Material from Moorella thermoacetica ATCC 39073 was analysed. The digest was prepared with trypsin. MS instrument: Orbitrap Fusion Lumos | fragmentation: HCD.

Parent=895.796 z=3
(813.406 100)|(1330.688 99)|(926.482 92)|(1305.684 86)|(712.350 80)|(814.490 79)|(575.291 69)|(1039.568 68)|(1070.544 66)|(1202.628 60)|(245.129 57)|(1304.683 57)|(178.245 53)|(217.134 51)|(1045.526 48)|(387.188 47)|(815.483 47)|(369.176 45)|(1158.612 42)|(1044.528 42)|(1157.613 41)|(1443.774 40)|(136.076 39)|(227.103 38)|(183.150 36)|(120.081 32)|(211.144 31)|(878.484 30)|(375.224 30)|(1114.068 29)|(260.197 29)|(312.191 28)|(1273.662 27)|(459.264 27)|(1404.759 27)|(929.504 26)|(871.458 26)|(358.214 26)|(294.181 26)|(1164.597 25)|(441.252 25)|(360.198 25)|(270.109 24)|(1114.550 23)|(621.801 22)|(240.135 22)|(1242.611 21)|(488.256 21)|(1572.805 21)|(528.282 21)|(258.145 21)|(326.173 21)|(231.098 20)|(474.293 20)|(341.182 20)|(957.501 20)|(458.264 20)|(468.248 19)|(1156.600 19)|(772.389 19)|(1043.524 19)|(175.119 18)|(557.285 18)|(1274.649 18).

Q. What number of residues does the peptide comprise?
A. 24 amino acid residues.

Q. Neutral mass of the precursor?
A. A neutral mass of 2684.366 Da follows from (m/z − 1.00728) × 3.

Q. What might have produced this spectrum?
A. FPLTSPEVNQELGAYLLTHSQGQR
Chance of being right: 95%
Alternatives: none in contention

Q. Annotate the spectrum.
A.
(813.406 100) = y7|(1330.688 99) = y12|(926.482 92) = y8|(1305.684 86) = unassigned|(712.350 80) = y6|(814.490 79) = unassigned|(575.291 69) = y5|(1039.568 68) = y9|(1070.544 66) = y19++|(1202.628 60) = y10|(245.129 57) = b2|(1304.683 57) = unassigned|(178.245 53) = unassigned|(217.134 51) = a2|(1045.526 48) = unassigned|(387.188 47) = unassigned|(815.483 47) = unassigned|(369.176 45) = unassigned|(1158.612 42) = unassigned|(1044.528 42) = unassigned|(1157.613 41) = unassigned|(1443.774 40) = y13|(136.076 39) = imm. Y|(227.103 38) = internal-PE|(183.150 36) = internal-PL-CO|(120.081 32) = imm. F|(211.144 31) = internal-PL|(878.484 30) = unassigned|(375.224 30) = unassigned|(1114.068 29) = y20++|(260.197 29) = unassigned|(312.191 28) = internal-PLT|(1273.662 27) = y11|(459.264 27) = b4|(1404.759 27) = unassigned|(929.504 26) = unassigned|(871.458 26) = b8|(358.214 26) = b3|(294.181 26) = internal-PLT-H2O|(1164.597 25) = y21++|(441.252 25) = b4-H2O|(360.198 25) = y3|(270.109 24) = unassigned|(1114.550 23) = unassigned|(621.801 22) = unassigned|(240.135 22) = unassigned|(1242.611 21) = b11|(488.256 21) = y4|(1572.805 21) = y14|(528.282 21) = b5-H2O|(258.145 21) = unassigned|(326.173 21) = internal-PEV|(231.098 20) = unassigned|(474.293 20) = unassigned|(341.182 20) = unassigned|(957.501 20) = y17++|(458.264 20) = unassigned|(468.248 19) = unassigned|(1156.600 19) = unassigned|(772.389 19) = b7|(1043.524 19) = unassigned|(175.119 18) = y1|(557.285 18) = y5-H2O|(1274.649 18) = unassigned.
Probably mixed in: VGTEVFLDDPEIVDLK [z=2] - 258.145 = b3, 260.197 = y2, 375.224 = y3, 387.188 = b4, 474.293 = y4, 1043.524 = y9